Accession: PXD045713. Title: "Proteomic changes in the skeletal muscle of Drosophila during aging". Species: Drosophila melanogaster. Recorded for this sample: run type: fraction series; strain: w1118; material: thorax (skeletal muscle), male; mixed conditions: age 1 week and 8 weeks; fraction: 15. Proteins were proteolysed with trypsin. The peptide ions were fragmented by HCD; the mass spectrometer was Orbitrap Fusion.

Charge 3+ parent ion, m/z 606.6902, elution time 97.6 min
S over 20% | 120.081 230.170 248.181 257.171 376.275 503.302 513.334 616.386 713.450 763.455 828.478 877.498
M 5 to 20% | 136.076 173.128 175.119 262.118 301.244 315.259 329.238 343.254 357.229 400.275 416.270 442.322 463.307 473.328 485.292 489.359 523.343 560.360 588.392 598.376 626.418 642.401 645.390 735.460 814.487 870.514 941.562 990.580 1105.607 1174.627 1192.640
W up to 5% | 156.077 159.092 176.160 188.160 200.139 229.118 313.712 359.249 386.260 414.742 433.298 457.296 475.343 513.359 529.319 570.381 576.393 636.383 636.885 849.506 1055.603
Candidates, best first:
#1 [TMT6plex]-VSSLFNLDSLHK[TMT6plex]	99%
Precursor error: +1.9 ppm
Intensity explained: 79%
Backbone bonds with an ion: 11 of 11
Observed mass: 1817.049 Da
Peak identities: 120.081 (immonium F) | 229.118 (LD internal) | 230.170 (intact tag) | 257.171 (y2 2+) | 262.118 (FN internal) | 301.244 (a1) | 313.712 (y3 2+) | 329.238 (b1) | 357.229 (y4 2+) | 359.249 (y1-NH3) | 376.275 (y1) | 414.742 (y5 2+) | 416.270 (b2) | 485.292 (b3-H2O) | 503.302 (b3) | 513.334 (y2) | 588.392 (a4) | 598.376 (b4-H2O) | 616.386 (b4) | 626.418 (y3) | 713.450 (y4) | 735.460 (a5) | 763.455 (b5) | 828.478 (y5) | 849.506 (a6) | 877.498 (b6) | 941.562 (y6) | 990.580 (b7) | 1055.603 (y7) | 1105.607 (b8) | 1174.627 (b9-H2O) | 1192.640 (b9)